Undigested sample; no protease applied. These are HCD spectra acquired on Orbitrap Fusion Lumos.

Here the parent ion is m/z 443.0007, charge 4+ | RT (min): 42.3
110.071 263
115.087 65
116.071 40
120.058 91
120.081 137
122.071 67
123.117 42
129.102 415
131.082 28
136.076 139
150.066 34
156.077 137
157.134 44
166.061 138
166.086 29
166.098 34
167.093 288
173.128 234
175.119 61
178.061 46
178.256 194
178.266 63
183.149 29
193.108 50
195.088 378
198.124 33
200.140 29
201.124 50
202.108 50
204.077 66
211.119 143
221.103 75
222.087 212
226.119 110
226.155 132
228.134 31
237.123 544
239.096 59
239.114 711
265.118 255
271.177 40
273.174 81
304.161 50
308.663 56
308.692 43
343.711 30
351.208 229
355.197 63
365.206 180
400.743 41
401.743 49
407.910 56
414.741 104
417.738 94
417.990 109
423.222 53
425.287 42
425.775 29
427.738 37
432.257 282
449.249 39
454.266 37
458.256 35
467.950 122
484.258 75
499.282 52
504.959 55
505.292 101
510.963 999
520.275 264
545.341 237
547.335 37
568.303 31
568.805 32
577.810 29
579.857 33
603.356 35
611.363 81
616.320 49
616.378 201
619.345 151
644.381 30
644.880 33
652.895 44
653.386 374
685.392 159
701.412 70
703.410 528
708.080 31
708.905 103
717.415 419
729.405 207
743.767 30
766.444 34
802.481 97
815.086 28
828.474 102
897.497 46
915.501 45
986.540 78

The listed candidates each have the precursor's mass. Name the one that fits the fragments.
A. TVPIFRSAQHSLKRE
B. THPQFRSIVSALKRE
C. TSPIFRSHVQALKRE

Result: B, THPQFRSIVSALKRE.

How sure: high, 99%
Assignments: 110.07 -> imm H, 120.08 -> imm F, 173.13 -> SI-28 internal, 198.12 -> PQ-28 internal, 201.12 -> SI internal, 211.12 -> a2, 221.10 -> b2-18, 226.12 -> PQ internal, 239.11 -> b2, 273.17 -> y4^2+, 304.16 -> y2, 308.69 -> y5^2+, 401.74 -> y7^2+, 417.74 -> y14^4+, 417.99 -> y14^4+ isotope, 432.26 -> y3, 484.26 -> b8^2+, 510.96 -> y13^3+, 545.34 -> y4, 568.30 -> b10-18^2+, 568.81 -> b10-18^2+ isotope, 579.86 -> y10^2+, 616.32 -> PQFRS internal, 616.38 -> y5, 644.38 -> y11-18^2+, 644.88 -> y11-18^2+ isotope, 653.39 -> y11^2+, 703.41 -> y6, 708.91 -> y12-17^2+, 717.42 -> y12^2+, 729.41 -> PQFRSI internal, 802.48 -> y7